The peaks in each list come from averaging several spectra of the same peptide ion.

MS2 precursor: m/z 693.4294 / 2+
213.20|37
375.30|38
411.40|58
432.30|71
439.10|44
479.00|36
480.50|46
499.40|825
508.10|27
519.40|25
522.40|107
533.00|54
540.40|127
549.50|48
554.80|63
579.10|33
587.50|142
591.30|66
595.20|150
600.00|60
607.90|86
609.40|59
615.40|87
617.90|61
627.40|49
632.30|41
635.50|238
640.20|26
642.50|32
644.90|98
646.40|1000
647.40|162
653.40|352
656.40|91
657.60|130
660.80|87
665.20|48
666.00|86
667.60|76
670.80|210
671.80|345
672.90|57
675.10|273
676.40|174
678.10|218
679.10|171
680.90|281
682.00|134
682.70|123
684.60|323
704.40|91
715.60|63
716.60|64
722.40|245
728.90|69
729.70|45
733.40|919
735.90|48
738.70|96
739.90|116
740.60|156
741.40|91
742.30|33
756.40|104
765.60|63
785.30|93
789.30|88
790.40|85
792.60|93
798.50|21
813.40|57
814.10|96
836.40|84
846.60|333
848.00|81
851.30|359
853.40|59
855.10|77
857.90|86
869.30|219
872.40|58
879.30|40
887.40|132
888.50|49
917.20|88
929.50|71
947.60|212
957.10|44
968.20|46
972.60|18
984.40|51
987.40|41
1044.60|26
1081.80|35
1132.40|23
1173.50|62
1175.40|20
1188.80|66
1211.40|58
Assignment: LVLLTLSFPNLR
Confidence: 0.99
Calculated monoisotopic mass: 1384.8442 Da
Explained intensity: 44%
From protein: DNA repair protein rad16 (rad16, P36617)
Position in protein: 757-768
Annotation:
499.40 → y(4)
646.40 → y(5) +F
733.40 → y(6) +S
846.60 → y(7) +L
947.60 → y(8) +T
587.50 → y(10)++ +LL
213.20 → b(2) +LV
540.40 → b(5) +LLT
653.40 → b(6) +L
740.60 → b(7) +S
929.50 → y(8)-H2O
522.40 → b(5)-H2O
635.50 → b(6)-H2O
722.40 → b(7)-H2O
1081.80 → b(10)-NH3
411.40 → a(4)
684.60 → prec-H2O++
647.40 → y(5) isotope
741.40 → b(7) isotope

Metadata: The specimen is from Schizosaccharomyces pombe. Fragmented using CID. MS2 resolution: low (0.5 m/z tolerance).